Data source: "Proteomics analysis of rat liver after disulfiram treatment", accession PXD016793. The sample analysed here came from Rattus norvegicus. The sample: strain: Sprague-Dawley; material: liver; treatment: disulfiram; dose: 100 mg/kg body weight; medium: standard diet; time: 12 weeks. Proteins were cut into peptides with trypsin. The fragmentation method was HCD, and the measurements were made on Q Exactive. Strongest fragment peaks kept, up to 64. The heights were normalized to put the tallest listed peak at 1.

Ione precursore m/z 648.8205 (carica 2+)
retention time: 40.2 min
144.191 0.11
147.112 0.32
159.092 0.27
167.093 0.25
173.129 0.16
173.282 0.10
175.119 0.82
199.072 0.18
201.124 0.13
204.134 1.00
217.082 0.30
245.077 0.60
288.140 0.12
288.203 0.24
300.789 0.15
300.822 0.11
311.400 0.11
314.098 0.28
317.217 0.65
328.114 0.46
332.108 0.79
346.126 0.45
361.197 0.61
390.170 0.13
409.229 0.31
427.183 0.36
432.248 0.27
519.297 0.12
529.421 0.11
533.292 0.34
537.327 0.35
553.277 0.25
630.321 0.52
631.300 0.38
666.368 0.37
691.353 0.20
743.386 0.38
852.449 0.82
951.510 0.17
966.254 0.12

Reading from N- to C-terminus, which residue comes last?
R (arginine).

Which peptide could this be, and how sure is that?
{"DETVWEKPHR": 0.99}

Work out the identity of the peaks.
159.09 [immonium W] | 175.12 [y(1)] | 217.08 [a(2)] | 245.08 [b(2)] | 328.11 [b(3)-18] | 346.13 [b(3)] | 409.23 [y(3)] | 427.18 [b(4)-18] | 537.33 [y(4)] | 666.37 [y(5)] | 852.45 [y(6)] | 951.51 [y(7)]

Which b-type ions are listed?
b2 and b3.

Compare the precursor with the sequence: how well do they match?
From the calculated m/z, 648.8202, an error of +0.5 ppm follows.